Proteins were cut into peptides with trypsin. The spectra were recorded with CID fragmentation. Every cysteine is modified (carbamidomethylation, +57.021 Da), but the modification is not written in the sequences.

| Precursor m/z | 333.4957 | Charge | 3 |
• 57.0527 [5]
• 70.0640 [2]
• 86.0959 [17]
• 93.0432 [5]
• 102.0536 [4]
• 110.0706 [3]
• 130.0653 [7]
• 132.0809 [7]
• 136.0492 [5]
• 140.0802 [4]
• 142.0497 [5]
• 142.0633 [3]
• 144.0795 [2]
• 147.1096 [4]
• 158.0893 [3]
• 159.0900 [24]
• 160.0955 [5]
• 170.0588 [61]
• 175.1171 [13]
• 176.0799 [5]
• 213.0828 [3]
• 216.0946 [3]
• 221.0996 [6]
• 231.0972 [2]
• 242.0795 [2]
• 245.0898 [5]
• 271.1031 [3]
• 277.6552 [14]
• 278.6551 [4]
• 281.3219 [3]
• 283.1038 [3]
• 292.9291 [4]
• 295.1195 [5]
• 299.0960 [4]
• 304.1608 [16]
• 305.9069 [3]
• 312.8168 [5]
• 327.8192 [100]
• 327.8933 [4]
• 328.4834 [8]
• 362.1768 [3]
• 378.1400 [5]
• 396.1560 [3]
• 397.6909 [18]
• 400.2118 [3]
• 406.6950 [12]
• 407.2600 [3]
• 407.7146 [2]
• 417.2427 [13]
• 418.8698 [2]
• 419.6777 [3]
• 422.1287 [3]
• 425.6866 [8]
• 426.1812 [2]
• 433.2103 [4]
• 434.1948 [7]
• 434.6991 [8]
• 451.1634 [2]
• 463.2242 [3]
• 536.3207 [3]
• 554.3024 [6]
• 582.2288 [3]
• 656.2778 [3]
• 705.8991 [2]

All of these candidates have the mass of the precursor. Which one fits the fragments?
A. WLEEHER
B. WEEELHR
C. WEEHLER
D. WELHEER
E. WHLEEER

C, i.e. WEEHLER.

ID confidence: 99%
Explained peaks: 86.0959 = Imm-L/I, 102.0536 = Imm-E, 110.0706 = Imm-H, 158.0893 = y1-NH3+, 159.0900 = Imm-W, 160.0955 = Imm-W isotope, 175.1171 = y1+, 277.6552 = y4++, 304.1608 = y2+, 327.8192 = parent-NH3+++, 397.6909 = y6-H2O++, 406.6950 = y6++, 417.2427 = y3+, 554.3024 = y4+, 582.2288 = b4+